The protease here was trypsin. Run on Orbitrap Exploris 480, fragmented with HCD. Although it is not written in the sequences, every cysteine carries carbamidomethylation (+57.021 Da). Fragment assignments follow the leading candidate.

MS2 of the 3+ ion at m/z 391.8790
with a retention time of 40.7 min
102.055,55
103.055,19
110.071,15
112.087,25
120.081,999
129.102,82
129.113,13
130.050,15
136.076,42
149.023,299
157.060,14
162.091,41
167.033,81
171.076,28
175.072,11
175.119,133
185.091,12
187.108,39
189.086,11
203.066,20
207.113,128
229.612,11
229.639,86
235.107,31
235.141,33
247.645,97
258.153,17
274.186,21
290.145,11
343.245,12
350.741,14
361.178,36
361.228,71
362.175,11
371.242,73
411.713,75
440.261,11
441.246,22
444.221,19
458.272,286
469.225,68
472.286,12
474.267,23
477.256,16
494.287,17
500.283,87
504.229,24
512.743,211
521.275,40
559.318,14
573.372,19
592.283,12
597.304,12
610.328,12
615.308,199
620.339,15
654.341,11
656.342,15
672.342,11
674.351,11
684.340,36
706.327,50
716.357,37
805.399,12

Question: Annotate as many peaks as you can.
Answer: 102.06: immonium E, 112.09: immonium R-NH3, 129.11: a1, 175.12: y1, 229.64: y4++, 258.15: b2, 274.19: y2, 343.25: a3, 371.24: b3, 440.26: y4-H2O, 441.25: y4-NH3, 458.27: y4, 472.29: a4, 500.28: b4, 559.32: y5, 597.30: b5-H2O, 615.31: b5, 656.34: y6-H2O, 674.35: y6, 716.36: b6

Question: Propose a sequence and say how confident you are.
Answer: RTLEDTPSVR (0.99)

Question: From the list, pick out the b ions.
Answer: b2, b3, b4, b5 and b6.

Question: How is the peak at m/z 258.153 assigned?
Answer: Ion: b2. m/z: 258.153. Corresponds to the first 2 residues (RT), charge 1+.